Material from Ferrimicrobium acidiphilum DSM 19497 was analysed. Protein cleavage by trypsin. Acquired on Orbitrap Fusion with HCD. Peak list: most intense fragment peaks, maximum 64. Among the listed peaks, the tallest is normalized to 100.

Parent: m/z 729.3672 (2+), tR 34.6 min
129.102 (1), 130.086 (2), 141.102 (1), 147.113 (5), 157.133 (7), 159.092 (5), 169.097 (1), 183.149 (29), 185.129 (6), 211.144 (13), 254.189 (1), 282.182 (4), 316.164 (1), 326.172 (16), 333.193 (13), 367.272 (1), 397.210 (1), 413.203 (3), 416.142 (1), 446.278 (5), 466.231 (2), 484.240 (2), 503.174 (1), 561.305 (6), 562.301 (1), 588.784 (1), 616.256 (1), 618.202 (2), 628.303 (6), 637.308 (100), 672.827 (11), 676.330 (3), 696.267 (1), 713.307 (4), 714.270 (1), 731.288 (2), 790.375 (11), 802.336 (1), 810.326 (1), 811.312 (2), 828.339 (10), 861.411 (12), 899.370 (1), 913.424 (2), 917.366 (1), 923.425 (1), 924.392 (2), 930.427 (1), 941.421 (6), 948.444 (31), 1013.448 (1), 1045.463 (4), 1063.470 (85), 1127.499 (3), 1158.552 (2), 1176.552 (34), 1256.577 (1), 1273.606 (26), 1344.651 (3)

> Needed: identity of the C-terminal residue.
Lysine, symbol K.

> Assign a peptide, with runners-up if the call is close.
IAPLDSANDDIWK
Confidence: high, 99%

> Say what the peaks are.
637.308 is y11++; 1063.470 is y9+; 1176.552 is y10+; 948.444 is y8+; 183.149 is int. PL-CO; 1273.606 is y11+; 326.172 is int. PLD; 333.193 is y2+; 211.144 is int. PL; 861.411 is y7+; 672.827 is y12++; 790.375 is y6+; 157.133 is a2+; 628.303 is y11-H2O++; 185.129 is b2+; 561.305 is y4+; 446.278 is y3+; 147.113 is y1+; 159.092 is immonium W; 1045.463 is y9-H2O+; 282.182 is b3+; 676.330 is y5+; 413.203 is int. PLDS; 1344.651 is y12+; 484.240 is int. PLDSA; 130.086 is y1-NH3+; 1158.552 is y10-H2O+; 129.102 is y1-H2O+; 397.210 is int. APLD; 588.784 is y10++; 141.102 is int. AP-CO; 169.097 is int. AP; 316.164 is y2-NH3+; 416.142 is int. ANDD; 930.427 is y8-H2O+; 1256.577 is y11-NH3+; 254.189 is a3+

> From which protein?
T4-like virus tail tube protein gp19 (FEAC_09130, A0A0D8FVS7), residues 73 to 85.

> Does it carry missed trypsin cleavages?
No site was missed.

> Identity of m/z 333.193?
m/z: 333.193 | Ion: y2+ | Description: the last 2 residues (WK), charge 1+

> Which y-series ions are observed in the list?
y1, y2, y3, y4, y5, y6, y7, y8, y9, y10, y11 and y12.